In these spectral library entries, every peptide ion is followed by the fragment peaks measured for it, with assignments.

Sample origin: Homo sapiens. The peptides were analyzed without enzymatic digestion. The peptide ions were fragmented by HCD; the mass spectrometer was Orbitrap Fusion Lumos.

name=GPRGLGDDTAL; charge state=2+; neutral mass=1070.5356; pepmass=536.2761
(110.071 | 5.3), (129.102 | 10.9), (132.102 | 25.4) y1, (143.118 | 4.6), (145.097 | 5.1) int. TA-CO, (149.045 | 16.0)
(157.133 | 5.6), (167.056 | 10.2), (171.076 | 4.8), (173.092 | 7.8) int. TA, (178.215 | 5.2), (199.071 | 6.4)
(203.139 | 24.0) y2, (239.095 | 5.3), (260.149 | 19.0), (281.051 | 32.2), (288.082 | 4.9) int. GDD, (299.062 | 100.0)
(300.061 | 7.3), (334.728 | 5.6), (356.175 | 6.1), (359.029 | 11.8), (375.681 | 4.8) b8-H2O 2+, (384.685 | 13.9) b8 2+
(397.693 | 6.5), (403.201 | 5.8), (412.207 | 7.1), (412.701 | 7.1), (413.197 | 5.8), (415.037 | 47.9)
(417.197 | 8.3), (421.211 | 9.9), (426.204 | 59.7) b9-H2O 2+, (435.210 | 27.2) b9 2+, (438.720 | 4.7), (439.214 | 5.8)
(447.725 | 14.4), (448.221 | 7.6), (456.729 | 5.5), (461.723 | 12.7) b10-H2O 2+, (467.815 | 4.6), (470.729 | 6.9) b10 2+
(481.289 | 9.5) b5, (503.109 | 16.1), (504.304 | 4.9), (517.356 | 24.7), (517.858 | 54.9), (521.817 | 6.9)
(526.790 | 5.7), (538.310 | 4.7) b6, (653.336 | 23.0) b7, (750.354 | 6.0) b8-H2O, (768.364 | 46.9) b8, (794.381 | 5.8)
(825.388 | 6.4), (841.419 | 8.2) a9, (851.401 | 39.7) b9-H2O, (868.556 | 11.8), (869.412 | 52.1) b9, (869.554 | 16.8)
(896.422 | 4.8), (912.453 | 15.6) a10, (922.439 | 5.1) b10-H2O, (940.449 | 46.5) b10
$$$$
Conf.: 99%